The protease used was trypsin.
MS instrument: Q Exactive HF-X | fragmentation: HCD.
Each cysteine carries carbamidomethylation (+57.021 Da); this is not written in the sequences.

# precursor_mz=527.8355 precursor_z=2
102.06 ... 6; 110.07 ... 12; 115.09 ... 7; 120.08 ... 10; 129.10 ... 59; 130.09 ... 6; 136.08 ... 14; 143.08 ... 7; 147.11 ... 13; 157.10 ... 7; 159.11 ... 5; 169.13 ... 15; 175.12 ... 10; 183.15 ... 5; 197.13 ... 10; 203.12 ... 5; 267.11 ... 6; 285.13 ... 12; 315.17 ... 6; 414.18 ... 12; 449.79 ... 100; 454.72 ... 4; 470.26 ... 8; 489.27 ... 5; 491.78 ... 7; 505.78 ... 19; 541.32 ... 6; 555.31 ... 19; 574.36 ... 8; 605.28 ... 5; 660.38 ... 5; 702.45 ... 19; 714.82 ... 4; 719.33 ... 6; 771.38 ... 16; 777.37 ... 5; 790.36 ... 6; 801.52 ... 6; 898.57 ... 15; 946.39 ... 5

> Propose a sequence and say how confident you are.
GVPVKVTNIK - confident

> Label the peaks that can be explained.
449.79 -> y8++ | 129.10 -> a2+ | 702.45 -> y6+ | 169.13 -> internal-VP-CO | 898.57 -> y8+ | 147.11 -> y1+ | 197.13 -> internal-VP | 574.36 -> y5+ | 157.10 -> b2+ | 130.09 -> y1-NH3+ | 315.17 -> internal-VTN | 801.52 -> y7+

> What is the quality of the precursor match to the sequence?
By calculation the m/z is 527.8346, which means an error of +1.7 ppm.

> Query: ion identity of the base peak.
The m/z 449.79 peak is y8++, meaning the last 8 residues (PVKVTNIK), charge 2+.